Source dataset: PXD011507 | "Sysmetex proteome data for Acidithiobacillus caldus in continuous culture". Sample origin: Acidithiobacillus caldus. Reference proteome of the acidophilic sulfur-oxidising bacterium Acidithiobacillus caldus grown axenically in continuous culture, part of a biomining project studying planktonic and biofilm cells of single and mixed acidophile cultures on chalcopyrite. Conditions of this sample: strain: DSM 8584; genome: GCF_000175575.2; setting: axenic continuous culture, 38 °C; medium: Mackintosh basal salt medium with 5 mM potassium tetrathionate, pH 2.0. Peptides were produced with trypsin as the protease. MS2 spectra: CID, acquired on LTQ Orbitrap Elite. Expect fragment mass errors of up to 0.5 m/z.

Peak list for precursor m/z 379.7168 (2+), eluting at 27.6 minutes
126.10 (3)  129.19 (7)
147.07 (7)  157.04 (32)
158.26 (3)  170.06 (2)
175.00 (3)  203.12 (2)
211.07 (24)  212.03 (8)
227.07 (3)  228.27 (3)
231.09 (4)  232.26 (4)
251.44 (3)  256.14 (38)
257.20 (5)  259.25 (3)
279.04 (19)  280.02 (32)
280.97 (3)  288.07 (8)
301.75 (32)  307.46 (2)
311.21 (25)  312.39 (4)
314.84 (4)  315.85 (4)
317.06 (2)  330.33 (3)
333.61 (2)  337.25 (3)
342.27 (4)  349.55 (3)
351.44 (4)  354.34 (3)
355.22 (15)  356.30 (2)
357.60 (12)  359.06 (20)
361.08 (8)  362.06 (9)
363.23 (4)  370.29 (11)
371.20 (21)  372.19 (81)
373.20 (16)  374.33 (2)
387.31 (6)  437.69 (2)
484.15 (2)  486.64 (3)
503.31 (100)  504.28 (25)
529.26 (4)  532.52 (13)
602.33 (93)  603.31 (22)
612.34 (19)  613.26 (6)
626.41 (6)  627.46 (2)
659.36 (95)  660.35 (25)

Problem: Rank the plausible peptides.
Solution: VGVMPQK - high, 99%

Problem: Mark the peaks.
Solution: [(503.31, "y4"), (659.36, "y6"), (602.33, "y5"), (372.19, "y3"), (256.14, "b3"), (301.75, "y5++"), (157.04, "b2"), (504.28, "y4 13C"), (660.35, "y6 13C"), (603.31, "y5 13C"), (612.34, "b6"), (373.20, "y3 13C"), (355.22, "y3-NH3"), (147.07, "y1"), (613.26, "b6 13C"), (387.31, "b4"), (484.15, "b5"), (356.30, "y3-NH3 13C")]